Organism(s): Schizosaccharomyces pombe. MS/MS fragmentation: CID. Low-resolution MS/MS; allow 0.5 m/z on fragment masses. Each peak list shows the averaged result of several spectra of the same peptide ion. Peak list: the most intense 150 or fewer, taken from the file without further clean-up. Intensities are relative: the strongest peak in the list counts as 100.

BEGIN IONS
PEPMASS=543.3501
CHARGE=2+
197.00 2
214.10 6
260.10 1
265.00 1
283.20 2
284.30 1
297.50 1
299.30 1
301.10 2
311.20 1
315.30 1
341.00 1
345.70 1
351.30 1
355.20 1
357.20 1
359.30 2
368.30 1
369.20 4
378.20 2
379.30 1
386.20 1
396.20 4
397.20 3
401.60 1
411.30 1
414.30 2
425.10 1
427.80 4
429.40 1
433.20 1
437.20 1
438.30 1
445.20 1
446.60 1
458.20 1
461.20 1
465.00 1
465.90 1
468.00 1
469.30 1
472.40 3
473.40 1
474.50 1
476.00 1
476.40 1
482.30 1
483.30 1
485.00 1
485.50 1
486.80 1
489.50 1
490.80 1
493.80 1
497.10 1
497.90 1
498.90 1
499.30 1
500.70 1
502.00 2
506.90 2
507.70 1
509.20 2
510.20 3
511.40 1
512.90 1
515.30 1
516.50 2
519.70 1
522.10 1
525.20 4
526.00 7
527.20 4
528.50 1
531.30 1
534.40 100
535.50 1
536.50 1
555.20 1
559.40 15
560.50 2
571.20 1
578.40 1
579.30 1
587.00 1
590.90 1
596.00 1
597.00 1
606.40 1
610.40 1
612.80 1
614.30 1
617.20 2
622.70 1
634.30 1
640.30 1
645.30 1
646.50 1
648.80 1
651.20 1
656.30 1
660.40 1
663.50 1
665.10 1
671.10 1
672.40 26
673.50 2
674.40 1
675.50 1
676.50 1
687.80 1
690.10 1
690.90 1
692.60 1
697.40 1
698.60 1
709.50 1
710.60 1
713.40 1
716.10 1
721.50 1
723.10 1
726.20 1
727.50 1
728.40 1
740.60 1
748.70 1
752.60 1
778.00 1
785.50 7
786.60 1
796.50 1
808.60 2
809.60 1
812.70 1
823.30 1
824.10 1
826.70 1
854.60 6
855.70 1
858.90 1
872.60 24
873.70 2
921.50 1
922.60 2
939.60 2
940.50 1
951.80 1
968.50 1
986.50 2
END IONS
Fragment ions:
472.40 → y4
559.40 → y5 +S
672.40 → y6 +I
785.50 → y7 +L
872.60 → y8 +S
214.10 → b2 +VN
301.10 → b3 +S
414.30 → b4 +L
939.60 → b9
854.60 → y8-H2O
427.80 → y8-H2O²⁺
396.20 → b4-H2O
509.20 → b5-H2O
510.20 → b5-NH3
534.40 → precursor-H2O²⁺
473.40 → y4 13C
511.40 → b5-NH3 13C
560.50 → y5 13C
673.50 → y6 13C
786.60 → y7 13C
855.70 → y8-H2O 13C
873.70 → y8 13C
940.50 → b9 13C
Leading candidate: VNSLISLVIK
Probability correct: 99%
Mods: none | Chemical formula: C50H92N12O14 | Matched intensity: 65% | Order taken from the database: V1-N2, L7-I9